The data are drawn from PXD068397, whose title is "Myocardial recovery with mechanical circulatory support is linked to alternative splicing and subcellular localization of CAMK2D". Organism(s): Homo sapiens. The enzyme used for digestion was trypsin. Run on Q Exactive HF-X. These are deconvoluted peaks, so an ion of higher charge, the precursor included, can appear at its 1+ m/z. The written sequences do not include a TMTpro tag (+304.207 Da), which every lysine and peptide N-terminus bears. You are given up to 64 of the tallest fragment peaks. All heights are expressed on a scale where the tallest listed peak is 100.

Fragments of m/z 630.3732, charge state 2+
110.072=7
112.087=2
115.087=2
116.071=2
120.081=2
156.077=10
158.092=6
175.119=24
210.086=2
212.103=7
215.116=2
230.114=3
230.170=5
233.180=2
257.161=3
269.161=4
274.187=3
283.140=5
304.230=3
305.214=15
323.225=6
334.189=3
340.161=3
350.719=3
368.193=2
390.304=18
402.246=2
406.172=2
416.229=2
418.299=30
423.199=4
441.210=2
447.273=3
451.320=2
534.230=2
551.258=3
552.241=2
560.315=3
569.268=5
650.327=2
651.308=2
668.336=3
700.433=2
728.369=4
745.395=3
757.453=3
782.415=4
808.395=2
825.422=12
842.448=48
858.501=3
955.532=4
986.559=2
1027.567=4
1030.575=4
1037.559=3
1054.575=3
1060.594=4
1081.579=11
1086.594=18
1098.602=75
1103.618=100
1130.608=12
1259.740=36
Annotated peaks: 842.448 -> y8, 1259.740 -> prec, 418.299 -> b1, 175.119 -> y1, 390.304 -> a1, 305.214 -> whole tag, 825.422 -> y8-NH3, 212.103 -> internal AGT-H2O, 158.092 -> y1-NH3, 569.268 -> internal PNAGTQ, 283.140 -> internal PNA, 728.369 -> y7-NH3, 560.315 -> y5, 257.161 -> y2-NH3, 757.453 -> b5, 340.161 -> internal PNAG, 745.395 -> y7, 230.114 -> internal AGT, 858.501 -> b6, 274.187 -> y2, 441.210 -> internal PNAGT, 700.433 -> b4, 402.246 -> y3, 112.087 -> imm. R-NH3, 986.559 -> b7
Best candidate: LPNAGTQVR (confidence 99%)
Mods: only the fixed ones; Mass error: +0.0 ppm; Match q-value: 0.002; Protein match: Integrin alpha-6 (ITGA6, P23229)